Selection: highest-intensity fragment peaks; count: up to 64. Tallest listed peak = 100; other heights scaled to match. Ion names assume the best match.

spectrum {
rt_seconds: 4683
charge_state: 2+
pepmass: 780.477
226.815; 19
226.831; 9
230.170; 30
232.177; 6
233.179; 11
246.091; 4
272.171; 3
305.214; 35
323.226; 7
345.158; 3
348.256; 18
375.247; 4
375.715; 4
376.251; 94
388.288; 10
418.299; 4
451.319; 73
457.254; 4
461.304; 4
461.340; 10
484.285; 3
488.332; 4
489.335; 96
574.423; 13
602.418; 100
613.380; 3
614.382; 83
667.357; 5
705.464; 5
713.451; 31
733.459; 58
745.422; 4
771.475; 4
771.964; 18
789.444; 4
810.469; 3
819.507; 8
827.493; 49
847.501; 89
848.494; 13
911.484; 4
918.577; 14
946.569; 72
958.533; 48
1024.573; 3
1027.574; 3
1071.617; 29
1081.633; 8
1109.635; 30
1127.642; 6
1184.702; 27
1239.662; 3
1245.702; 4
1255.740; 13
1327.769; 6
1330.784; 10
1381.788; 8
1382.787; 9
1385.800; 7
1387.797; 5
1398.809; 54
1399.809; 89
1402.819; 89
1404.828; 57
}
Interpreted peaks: 451.319 is y1 | 614.382 is y2 | 713.451 is y3 | 827.493 is y4 | 958.533 is y5 | 1071.617 is y6 | 1184.702 is y7 | 376.251 is b1 | 489.335 is b2 | 602.418 is b3 | 733.459 is b4 | 847.501 is b5 | 946.569 is b6 | 1109.635 is b7 | 810.469 is y4-NH3 | 348.256 is a1 | 461.340 is a2 | 574.423 is a3 | 705.464 is a4 | 819.507 is a5 | 918.577 is a6 | 1081.633 is a7 | 771.475 is p-H2O^2 | 771.964 is p-NH3^2 | 246.091 is int MN | 345.158 is int MNV | 305.214 is tag ion
Best match: [TMTpro]-ALLMNVYK[TMTpro] (0.75); or [TMTpro]-AILMNVYK[TMTpro] (0.25)
Leucine and isoleucine cannot be told apart here.
Observed mass: 1558.939 Da

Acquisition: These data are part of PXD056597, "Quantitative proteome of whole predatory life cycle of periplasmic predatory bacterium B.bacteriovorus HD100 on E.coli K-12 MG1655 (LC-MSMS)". This one is from Bdellovibrio bacteriovorus HD100. The sample: strain: HD100 and K-12 MG1655; material: cell pellet; genotype: wild type; medium: Ca/HEPES buffer. Digested with trypsin. Data were collected on Orbitrap Fusion Lumos.